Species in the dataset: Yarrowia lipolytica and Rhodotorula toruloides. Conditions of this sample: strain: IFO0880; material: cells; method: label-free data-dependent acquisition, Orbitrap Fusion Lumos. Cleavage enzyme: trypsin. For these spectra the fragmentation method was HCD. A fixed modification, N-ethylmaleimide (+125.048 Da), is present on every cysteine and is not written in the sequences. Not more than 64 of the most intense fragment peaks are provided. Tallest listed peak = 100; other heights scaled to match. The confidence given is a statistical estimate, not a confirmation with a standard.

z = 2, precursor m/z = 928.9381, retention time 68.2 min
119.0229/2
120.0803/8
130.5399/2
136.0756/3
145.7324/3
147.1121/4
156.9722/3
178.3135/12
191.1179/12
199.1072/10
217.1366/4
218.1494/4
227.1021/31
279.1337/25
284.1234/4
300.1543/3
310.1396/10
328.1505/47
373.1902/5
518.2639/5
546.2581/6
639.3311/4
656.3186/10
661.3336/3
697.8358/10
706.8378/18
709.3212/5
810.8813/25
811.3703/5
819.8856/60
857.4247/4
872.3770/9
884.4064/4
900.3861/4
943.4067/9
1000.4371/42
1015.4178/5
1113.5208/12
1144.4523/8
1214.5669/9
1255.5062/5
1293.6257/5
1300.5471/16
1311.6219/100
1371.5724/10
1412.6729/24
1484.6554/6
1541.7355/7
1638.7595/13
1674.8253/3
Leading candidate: AFPETPTLGAYNDDFAK - near certain
Calculated mass: 1855.8628 Da | Error: -0.6 ppm | Neutral mass: 1855.862 Da
Peak labels: 120.0803 = immonium F, 136.0756 = immonium Y, 147.1121 = y1, 191.1179 = a2, 199.1072 = TP internal, 218.1494 = y2, 227.1021 = PE internal, 300.1543 = TPT internal, 310.1396 = PET-H2O internal, 328.1505 = PET internal, 518.2639 = a5, 546.2581 = b5, 639.3311 = PETPTL internal, 656.3186 = y12++, 697.8358 = y13-H2O++, 706.8378 = y13++, 709.3212 = y6, 810.8813 = y15-H2O++, 811.3703 = y15-NH3++, 819.8856 = y15++, 857.4247 = b8, 872.3770 = y7, 884.4064 = y16-H2O++, 943.4067 = y8, 1000.4371 = y9, 1113.5208 = y10, 1214.5669 = y11, 1293.6257 = y12-H2O, 1311.6219 = y12, 1412.6729 = y13, 1541.7355 = y14, 1638.7595 = y15